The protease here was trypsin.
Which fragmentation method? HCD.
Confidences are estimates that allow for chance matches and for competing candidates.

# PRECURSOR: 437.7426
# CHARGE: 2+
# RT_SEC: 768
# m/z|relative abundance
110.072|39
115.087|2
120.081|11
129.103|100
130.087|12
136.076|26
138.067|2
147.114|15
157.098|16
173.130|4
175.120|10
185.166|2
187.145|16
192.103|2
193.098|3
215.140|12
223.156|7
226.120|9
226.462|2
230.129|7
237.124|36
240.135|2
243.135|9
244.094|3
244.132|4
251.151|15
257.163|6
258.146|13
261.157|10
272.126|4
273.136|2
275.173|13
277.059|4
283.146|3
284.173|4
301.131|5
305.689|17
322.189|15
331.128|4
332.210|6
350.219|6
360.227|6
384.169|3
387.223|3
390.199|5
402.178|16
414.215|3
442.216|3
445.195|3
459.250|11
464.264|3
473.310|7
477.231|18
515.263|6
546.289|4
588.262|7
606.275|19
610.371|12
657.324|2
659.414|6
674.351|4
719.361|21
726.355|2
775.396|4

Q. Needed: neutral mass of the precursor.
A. The expression (m/z − 1.00728) × 2 evaluates to 873.471 Da.

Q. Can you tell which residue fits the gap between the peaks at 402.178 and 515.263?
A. The two peaks differ by 113.085; this matches leucine or isoleucine (L/I), residue mass 113.084.

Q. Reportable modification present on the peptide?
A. No.

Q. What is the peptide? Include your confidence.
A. {"TYHLVNK": "confident"}

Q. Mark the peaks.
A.
129.103,y1-H2O
110.072,imm. H
237.124,a2
136.076,imm. Y
305.689,y5++
402.178,b3
147.114,y1
130.087,y1-NH3
610.371,y5
261.157,y2
473.310,y4
360.227,y3
350.219,internal HLV
515.263,b4
244.132,y2-NH3
384.169,b3-H2O
414.215,internal YHL
464.264,internal HLVN
387.223,y6++

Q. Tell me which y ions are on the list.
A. y1, y2, y3, y4, y5 and y6.

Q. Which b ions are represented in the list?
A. b3 and b4.